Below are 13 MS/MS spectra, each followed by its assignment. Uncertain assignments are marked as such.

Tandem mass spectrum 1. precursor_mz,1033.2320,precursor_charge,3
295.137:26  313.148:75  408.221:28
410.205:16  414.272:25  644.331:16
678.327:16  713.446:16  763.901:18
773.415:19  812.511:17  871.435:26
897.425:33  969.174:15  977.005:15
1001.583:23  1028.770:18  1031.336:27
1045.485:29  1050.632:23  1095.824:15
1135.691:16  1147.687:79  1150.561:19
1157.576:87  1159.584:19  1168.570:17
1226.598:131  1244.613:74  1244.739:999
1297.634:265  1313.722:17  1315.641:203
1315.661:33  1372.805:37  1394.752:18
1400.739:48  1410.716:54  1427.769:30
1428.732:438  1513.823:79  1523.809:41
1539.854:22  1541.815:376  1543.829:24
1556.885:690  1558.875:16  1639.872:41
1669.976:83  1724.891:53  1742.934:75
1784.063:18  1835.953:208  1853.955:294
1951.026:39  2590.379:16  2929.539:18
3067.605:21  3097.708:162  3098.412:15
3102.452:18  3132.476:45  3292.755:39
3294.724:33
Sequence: FGHSQTPAAFLSALLPSQPPPAAVNALGLPK
Est. probability: 0.90
Elemental formula: C144H225N37O39 | Calculated monoisotopic mass: 3096.6760 Da | Bond coverage: 12 of 30
Identified fragments: 414.272 is y4 | 1050.632 is y11 | 1147.687 is y12 | 1244.739 is y13 | 1372.805 is y14 | 1556.885 is y16 | 1669.976 is y17 | 897.425 is b9 | 1157.576 is b11 | 1244.613 is b12 | 1315.641 is b13 | 1428.732 is b14 | 1541.815 is b15 | 1853.955 is b18 | 1951.026 is b19 | 1427.769 is b29²⁺ | 1539.854 is y16-NH3 | 1226.598 is b12-H2O | 1297.634 is b13-H2O | 1410.716 is b14-H2O | 1523.809 is b15-H2O | 1835.953 is b18-H2O | 1400.739 is a14 | 1513.823 is a15 | 3097.708 is parent | 410.205 is PSQP internal

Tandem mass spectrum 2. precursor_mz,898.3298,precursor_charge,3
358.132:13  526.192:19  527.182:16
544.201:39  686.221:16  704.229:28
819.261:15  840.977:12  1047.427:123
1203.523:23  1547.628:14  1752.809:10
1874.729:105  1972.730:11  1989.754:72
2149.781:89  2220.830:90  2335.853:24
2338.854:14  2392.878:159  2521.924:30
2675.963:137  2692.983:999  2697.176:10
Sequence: DGQGDAC[+57.0215]DPDDDNDGVPDDRDNC[+57.0215]R
Est. probability: 0.90
Elemental formula: C99H149N35O50S2 | Calculated monoisotopic mass: 2691.9634 Da | Bond coverage: 10 of 23
Identified fragments: 1047.427 is y8 | 1203.523 is y10 | 1547.628 is y13 | 1874.729 is y16 | 1989.754 is y17 | 2149.781 is y18 | 2220.830 is y19 | 2335.853 is y20 | 2392.878 is y21 | 840.977 is y22³⁺ | 358.132 is b4 | 544.201 is b6 | 704.229 is b7 | 819.261 is b8 | 1972.730 is y17-NH3 | 526.192 is b6-H2O | 527.182 is b6-NH3 | 686.221 is b7-H2O | 2692.983 is parent

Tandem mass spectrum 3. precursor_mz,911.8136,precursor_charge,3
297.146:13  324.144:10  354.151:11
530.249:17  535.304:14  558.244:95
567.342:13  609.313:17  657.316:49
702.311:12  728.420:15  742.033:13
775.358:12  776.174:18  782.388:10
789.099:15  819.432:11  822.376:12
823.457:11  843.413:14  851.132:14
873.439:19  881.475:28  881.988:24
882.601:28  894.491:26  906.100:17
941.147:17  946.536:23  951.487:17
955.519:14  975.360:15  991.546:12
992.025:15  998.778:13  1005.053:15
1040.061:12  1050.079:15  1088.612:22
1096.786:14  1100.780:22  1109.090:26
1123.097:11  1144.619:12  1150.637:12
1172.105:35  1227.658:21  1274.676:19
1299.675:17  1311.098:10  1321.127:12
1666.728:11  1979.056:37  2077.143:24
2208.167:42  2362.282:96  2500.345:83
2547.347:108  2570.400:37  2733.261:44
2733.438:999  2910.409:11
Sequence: YAHWVVSQPPDMHLKPLMTELLK
Est. probability: 0.90
Elemental formula: C127H197N31O32S2 | Calculated monoisotopic mass: 2732.4182 Da | Bond coverage: 6 of 22
Identified fragments: 881.988 is y15²⁺ | 2077.143 is y18 | 1088.612 is y19²⁺ | 2362.282 is y20 | 2570.400 is y22 | 558.244 is b4 | 657.316 is b5 | 843.413 is b7 | 354.151 is b3-H2O | 992.025 is b17-NH3²⁺ | 2733.438 is parent

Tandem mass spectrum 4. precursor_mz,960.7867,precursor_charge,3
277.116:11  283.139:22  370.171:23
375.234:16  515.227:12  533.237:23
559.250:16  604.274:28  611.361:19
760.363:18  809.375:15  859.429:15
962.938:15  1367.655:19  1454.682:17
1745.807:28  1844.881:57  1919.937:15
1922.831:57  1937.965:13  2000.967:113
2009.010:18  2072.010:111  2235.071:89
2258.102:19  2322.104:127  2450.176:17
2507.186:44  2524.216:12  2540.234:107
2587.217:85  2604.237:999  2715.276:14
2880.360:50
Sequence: FEPGQSYAGVVQYSHSQM[+15.9949]QEHVSLR
Est. probability: 0.99
Elemental formula: C125H186N36O41S | Calculated monoisotopic mass: 2879.3297 Da | Bond coverage: 14 of 24
Identified fragments: 375.234 is y3 | 611.361 is y5 | 1367.655 is y11 | 1454.682 is y12 | 809.375 is y13²⁺ | 1745.807 is y14 | 1844.881 is y15 | 2000.967 is y17 | 2072.010 is y18 | 2235.071 is y19 | 2322.104 is y20 | 2450.176 is y21 | 2507.186 is y22 | 2604.237 is y23 | 277.116 is b2 | 559.250 is b5 | 2258.102 is y20-CH4SO | 2540.234 is y23-CH4SO | 2587.217 is y23-NH3 | 2715.276 is y24-H2O | 2880.360 is parent | 283.139 is PGQ internal | 370.171 is PGQS internal | 533.237 is PGQSY internal | 604.274 is PGQSYA internal

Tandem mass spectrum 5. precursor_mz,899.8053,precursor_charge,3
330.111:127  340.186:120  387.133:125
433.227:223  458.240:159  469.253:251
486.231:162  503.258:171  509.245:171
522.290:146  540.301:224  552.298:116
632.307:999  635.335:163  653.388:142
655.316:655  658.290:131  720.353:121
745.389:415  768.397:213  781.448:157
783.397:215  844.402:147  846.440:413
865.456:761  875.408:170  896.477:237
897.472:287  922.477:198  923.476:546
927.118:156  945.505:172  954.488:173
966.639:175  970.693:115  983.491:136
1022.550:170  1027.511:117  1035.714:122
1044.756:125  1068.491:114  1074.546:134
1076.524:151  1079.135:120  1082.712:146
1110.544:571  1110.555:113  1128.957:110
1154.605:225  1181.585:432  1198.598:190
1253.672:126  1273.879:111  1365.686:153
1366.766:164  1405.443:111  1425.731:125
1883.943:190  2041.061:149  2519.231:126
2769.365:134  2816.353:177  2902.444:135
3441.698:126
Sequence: GLSQDKPVEISVLAGEEVTLPC[+57.0215]EVK
Est. probability: 0.90
Elemental formula: C117H197N29O41S | Calculated monoisotopic mass: 2696.3942 Da | Bond coverage: 9 of 24
Identified fragments: 632.307 is y5 | 745.389 is y6 | 846.440 is y7 | 945.505 is y8 | 1074.546 is y9 | 954.488 is b9 | 1154.605 is b11 | 1253.672 is b12 | 1366.766 is b13 | 387.133 is PC[+57.0215]E internal

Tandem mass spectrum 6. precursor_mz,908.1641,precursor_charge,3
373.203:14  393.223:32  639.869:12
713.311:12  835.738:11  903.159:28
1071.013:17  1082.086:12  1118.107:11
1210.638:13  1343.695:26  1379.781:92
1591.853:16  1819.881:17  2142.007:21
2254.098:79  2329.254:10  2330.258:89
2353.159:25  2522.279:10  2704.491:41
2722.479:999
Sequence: AALHPPALAVLSHTPDGATQTIAWVGK
Est. probability: 0.60
Identified fragments: 1343.695 is y13 | 2330.258 is y23 | 393.223 is b4 | 639.869 is b13²⁺ | 1379.781 is b14 | 1591.853 is b16 | 1082.086 is b22²⁺ | 1210.638 is b24²⁺ | 2722.479 is parent

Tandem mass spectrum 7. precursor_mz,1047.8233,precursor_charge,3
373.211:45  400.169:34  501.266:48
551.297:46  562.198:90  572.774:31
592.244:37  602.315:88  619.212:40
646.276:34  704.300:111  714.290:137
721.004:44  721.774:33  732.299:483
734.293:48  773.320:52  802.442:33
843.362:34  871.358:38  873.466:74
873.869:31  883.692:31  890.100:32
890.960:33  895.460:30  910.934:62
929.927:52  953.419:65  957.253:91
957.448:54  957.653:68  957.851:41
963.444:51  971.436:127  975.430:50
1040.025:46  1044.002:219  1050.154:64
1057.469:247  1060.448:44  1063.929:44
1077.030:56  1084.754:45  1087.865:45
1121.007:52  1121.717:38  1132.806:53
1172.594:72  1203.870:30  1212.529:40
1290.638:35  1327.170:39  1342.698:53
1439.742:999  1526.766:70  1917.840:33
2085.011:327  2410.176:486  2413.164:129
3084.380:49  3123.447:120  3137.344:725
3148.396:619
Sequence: SC[+57.0215]DGAAGLPEVPAESSSSPPGSEVASLTQPEK
Est. probability: 0.90
Elemental formula: C130H209N35O53S | Calculated monoisotopic mass: 3140.4456 Da | Bond coverage: 13 of 31
Identified fragments: 373.211 is y3 | 501.266 is y4 | 602.315 is y5 | 802.442 is y7 | 873.466 is y8 | 551.297 is y10²⁺ | 1342.698 is y13 | 1439.742 is y14 | 1526.766 is y15 | 2085.011 is y21 | 2410.176 is y24 | 1290.638 is y26²⁺ | 562.198 is b6 | 619.212 is b7 | 732.299 is b8 | 1057.469 is b11 | 714.290 is b8-H2O

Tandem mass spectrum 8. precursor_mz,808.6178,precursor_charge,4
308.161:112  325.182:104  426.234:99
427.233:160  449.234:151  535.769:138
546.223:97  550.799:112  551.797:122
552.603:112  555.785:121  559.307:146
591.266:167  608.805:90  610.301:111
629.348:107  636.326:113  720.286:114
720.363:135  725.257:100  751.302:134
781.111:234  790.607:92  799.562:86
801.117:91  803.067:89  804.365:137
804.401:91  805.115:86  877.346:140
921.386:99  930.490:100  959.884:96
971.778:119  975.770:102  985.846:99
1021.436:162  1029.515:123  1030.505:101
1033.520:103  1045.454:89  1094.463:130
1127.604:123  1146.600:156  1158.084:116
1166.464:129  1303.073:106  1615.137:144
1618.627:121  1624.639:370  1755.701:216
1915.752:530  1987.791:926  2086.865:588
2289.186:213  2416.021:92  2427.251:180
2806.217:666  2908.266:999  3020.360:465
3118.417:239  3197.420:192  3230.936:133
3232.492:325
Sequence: NPITGFGKGSSVVAYEGQSWHDYC[+57.0215]FHC[+57.0215]K
Est. probability: 0.90
Elemental formula: C144H203N39O43S2 | Calculated monoisotopic mass: 3230.4338 Da | Bond coverage: 12 of 27
Identified fragments: 591.266 is y4 | 751.302 is y5 | 1166.464 is y8 | 720.286 is y10²⁺ | 1624.639 is y12 | 877.346 is y13²⁺ | 1987.791 is y15 | 2086.865 is y16 | 2806.217 is y24 | 3020.360 is y26 | 325.182 is b3 | 426.234 is b4 | 804.401 is b16²⁺ | 1033.520 is b20²⁺ | 975.770 is b26³⁺ | 308.161 is b3-NH3 | 1029.515 is b11-NH3 | 1127.604 is b12-H2O | 2908.266 is b26-NH3 | 804.365 is parent-NH3⁴⁺

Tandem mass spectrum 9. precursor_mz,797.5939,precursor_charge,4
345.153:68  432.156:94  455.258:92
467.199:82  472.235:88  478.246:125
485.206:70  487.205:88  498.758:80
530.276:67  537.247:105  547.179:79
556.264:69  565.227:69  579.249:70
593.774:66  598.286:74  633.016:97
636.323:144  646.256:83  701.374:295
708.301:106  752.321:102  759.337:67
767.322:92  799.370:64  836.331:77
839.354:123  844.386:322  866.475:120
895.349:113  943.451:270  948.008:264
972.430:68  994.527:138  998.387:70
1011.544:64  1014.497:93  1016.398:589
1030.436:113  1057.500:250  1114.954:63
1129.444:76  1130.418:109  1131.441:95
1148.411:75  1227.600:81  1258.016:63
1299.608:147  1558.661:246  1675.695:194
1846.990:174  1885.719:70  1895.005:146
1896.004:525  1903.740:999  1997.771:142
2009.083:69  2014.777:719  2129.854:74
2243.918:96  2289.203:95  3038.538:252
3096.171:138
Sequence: ALLAC[+57.0215]EADVNVQDDDGSTALMC[+57.0215]AC[+57.0215]EHGHK
Est. probability: 0.90
Elemental formula: C127H203N39O49S4 | Calculated monoisotopic mass: 3186.3475 Da | Bond coverage: 10 of 28
Identified fragments: 478.246 is y4 | 767.322 is y6 | 998.387 is y8 | 1129.444 is y9 | 565.227 is y9²⁺ | 1558.661 is y14 | 1903.740 is y17 | 1016.398 is y18²⁺ | 844.386 is b8 | 943.451 is b9 | 1057.500 is b10 | 1885.719 is y17-H2O | 2014.777 is y18-NH3 | 432.156 is AC[+57.0215]EA internal

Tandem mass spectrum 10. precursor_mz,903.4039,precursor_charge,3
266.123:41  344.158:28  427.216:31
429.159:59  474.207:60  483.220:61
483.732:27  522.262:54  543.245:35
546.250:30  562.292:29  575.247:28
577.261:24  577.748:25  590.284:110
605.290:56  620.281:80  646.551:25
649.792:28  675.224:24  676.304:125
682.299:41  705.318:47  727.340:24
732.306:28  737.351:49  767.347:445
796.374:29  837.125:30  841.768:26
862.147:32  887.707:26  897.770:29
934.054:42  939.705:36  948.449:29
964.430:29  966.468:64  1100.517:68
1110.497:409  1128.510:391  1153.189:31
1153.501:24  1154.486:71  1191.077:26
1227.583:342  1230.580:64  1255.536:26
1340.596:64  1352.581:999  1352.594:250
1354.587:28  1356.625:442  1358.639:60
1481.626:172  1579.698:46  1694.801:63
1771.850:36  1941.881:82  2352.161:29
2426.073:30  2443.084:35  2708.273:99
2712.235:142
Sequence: HQPQEFPTYVEPTNDEIC[+57.0215]EAFR as its M+1 isotope
Est. probability: 0.90
Elemental formula: C119H171N31O40S | Calculated monoisotopic mass: 2706.2020 Da | Bond coverage: 11 of 21
Identified fragments: 522.262 is y4 | 682.299 is y5 | 1153.501 is y9 | 577.261 is y9²⁺ | 676.304 is y11²⁺ | 1579.698 is y13 | 266.123 is b2 | 620.281 is b5 | 767.347 is b6 | 483.220 is b8²⁺ | 1128.510 is b9 | 1227.583 is b10 | 1356.625 is b11 | 727.340 is b12²⁺ | 732.306 is y12-NH3²⁺ | 474.207 is b4-NH3 | 1110.497 is b9-H2O | 605.290 is b10-H2O²⁺ | 1100.517 is a9 | 427.216 is VEPT internal | 590.284 is PTYVE internal

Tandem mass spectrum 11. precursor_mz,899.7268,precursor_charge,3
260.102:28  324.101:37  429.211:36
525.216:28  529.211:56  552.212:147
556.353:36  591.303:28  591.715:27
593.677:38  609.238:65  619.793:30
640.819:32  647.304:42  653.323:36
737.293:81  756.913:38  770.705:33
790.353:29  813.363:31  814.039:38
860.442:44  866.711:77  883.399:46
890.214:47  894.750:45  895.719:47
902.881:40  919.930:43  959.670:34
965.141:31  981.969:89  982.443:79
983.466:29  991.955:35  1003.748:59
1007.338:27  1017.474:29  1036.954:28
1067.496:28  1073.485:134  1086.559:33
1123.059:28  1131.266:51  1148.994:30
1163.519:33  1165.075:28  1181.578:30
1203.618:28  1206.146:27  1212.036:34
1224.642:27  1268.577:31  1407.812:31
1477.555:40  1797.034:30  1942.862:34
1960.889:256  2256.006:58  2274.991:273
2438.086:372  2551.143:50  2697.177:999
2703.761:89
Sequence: VC[+57.0215]YEGQPVGEFIHC[+57.0215]LQNHPEHM[+15.9949]
Est. probability: 0.85
Elemental formula: C116H169N33O36S3 | Calculated monoisotopic mass: 2696.1570 Da | Bond coverage: 7 of 21
Identified fragments: 529.211 is y4 | 1960.889 is y16 | 1073.485 is y18²⁺ | 2274.991 is y19 | 2438.086 is y20 | 813.363 is y20³⁺ | 866.711 is y21³⁺ | 260.102 is b2 | 552.212 is b4 | 609.238 is b5 | 737.293 is b6 | 1942.862 is y16-H2O | 2697.177 is parent

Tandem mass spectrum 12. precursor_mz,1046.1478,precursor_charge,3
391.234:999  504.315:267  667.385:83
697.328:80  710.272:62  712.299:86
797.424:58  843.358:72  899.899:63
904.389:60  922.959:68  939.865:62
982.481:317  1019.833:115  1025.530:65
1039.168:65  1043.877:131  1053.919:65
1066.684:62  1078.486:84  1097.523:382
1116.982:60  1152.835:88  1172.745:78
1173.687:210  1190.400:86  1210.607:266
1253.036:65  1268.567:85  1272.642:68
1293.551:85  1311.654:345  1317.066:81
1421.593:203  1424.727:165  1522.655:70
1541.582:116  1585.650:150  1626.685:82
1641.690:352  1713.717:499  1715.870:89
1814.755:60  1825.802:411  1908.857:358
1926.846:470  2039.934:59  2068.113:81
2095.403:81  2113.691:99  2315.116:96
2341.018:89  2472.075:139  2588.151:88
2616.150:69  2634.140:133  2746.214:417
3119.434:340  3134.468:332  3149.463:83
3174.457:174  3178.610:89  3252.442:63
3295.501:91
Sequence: MDC[+57.0215]HGGISGTIYEYGALTIDGEEYIPFK
Est. probability: 0.90
Elemental formula: C140H206N32O46S2 | Calculated monoisotopic mass: 3135.4205 Da | Bond coverage: 12 of 27
Identified fragments: 391.234 is y3 | 504.315 is y4 | 667.385 is y5 | 982.481 is y8 | 1097.523 is y9 | 1210.607 is y10 | 1311.654 is y11 | 1424.727 is y12 | 1715.870 is y15 | 922.959 is y16²⁺ | 1421.593 is b13 | 1641.690 is b15 | 1825.802 is b17 | 1926.846 is b18 | 2039.934 is b19 | 2341.018 is b22 | 1317.066 is b24²⁺ | 2746.214 is b25 | 904.389 is b17-H2O²⁺ | 1908.857 is b18-H2O

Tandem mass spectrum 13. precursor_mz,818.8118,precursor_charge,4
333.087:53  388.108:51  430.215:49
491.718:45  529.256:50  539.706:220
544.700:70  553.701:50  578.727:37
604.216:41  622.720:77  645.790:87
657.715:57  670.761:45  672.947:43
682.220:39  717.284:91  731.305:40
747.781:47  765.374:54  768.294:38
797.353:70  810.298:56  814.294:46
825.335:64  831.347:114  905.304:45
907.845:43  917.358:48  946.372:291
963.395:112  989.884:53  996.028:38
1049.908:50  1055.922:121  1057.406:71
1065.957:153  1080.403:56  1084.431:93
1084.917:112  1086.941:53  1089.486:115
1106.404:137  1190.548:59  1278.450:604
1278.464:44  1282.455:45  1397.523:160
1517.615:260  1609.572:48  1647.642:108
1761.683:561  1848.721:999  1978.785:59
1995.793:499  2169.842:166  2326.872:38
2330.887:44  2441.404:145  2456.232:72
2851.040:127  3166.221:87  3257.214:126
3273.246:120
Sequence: LRC[+57.0215]NGDNDC[+57.0215]GDFSDEDDC[+57.0215]ESEPRPPC[+57.0215]R
Est. probability: 0.90
Elemental formula: C125H190N42O54S4 | Calculated monoisotopic mass: 3271.2295 Da | Bond coverage: 7 of 26
Identified fragments: 529.256 is y4 | 1517.615 is y12 | 1761.683 is y14 | 1848.721 is y15 | 1995.793 is y16 | 1055.922 is y17²⁺ | 1084.431 is y18²⁺ | 765.374 is y6-NH3 | 1978.785 is y16-NH3 | 989.884 is y16-NH3²⁺ | 544.700 is b9-NH3²⁺ | 747.781 is b13-NH3²⁺ | 1609.572 is b14-NH3 | 333.087 is DC[+57.0215]G internal

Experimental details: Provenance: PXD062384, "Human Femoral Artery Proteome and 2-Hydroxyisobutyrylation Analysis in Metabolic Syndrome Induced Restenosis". Sample organism: Homo sapiens. Digestion protease: trypsin. Instrument for these spectra: timsTOF Pro. The peak lists were processed by MaxQuant, which moves fragments of known charge to their 1+ m/z.